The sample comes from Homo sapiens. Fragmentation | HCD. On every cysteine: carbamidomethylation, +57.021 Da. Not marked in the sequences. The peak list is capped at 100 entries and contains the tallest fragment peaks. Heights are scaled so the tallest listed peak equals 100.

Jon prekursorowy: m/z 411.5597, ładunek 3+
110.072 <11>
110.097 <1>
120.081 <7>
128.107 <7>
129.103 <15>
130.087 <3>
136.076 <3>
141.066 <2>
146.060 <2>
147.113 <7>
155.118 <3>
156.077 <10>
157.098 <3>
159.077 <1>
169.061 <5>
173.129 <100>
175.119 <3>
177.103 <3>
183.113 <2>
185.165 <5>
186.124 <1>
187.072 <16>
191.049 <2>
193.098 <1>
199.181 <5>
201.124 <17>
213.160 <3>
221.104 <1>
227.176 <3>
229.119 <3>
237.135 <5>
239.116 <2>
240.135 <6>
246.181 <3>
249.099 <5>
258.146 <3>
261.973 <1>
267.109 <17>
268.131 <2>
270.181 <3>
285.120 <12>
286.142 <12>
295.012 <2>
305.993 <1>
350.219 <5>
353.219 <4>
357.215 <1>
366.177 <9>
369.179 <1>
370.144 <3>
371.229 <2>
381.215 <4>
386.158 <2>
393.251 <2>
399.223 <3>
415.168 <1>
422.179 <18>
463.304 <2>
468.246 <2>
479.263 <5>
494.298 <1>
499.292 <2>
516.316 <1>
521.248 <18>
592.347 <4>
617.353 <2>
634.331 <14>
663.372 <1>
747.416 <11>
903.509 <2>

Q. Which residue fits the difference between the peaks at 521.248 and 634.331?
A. Here the gap is 113.083, a match for leucine or isoleucine (L/I) with its residue mass of 113.084.

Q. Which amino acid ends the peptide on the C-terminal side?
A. That is histidine (H).

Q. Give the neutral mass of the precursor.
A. Multiplying (m/z − 1.00728) by 3 gives a neutral mass of 1231.657 Da.

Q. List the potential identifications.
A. TVEGVLIVHEH
P(correct): 0.99

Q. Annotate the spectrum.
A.
  156.077 y1
  285.120 y2
  422.179 y3
  521.248 y4
  634.331 y5
  747.416 y6
  903.509 y8
  201.124 b2
  267.109 y2-18
  183.113 b2-18
  369.179 b4-18
  468.246 b5-18
  173.129 a2
  129.103 int. GV-28
  157.098 int. GV
  159.077 int. EG-28
  169.061 int. EG-18
  185.165 int. VL-28
  187.072 int. EG
  199.181 int. LI-28
  213.160 int. VL
  227.176 int. LI
  229.119 int. VE
  237.135 int. VH
  268.131 int. VEG-18
  270.181 int. GVL
  286.142 int. VEG
  350.219 int. IVH
  366.177 int. VHE
  399.223 int. EGVL
  463.304 int. LIVH
  479.263 int. IVHE
  110.072 H immonium

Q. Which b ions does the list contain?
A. b2.

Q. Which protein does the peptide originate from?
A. Cleavage and polyadenylation specificity factor subunit 5 (NUDT21, O43809), residues 79 to 89.

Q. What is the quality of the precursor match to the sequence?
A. A theoretical m/z of 411.5593 puts the error at +1.0 ppm.

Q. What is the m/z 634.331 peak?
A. For m/z 634.331, the assignment is y5: the last 5 residues (IVHEH), charge 1+.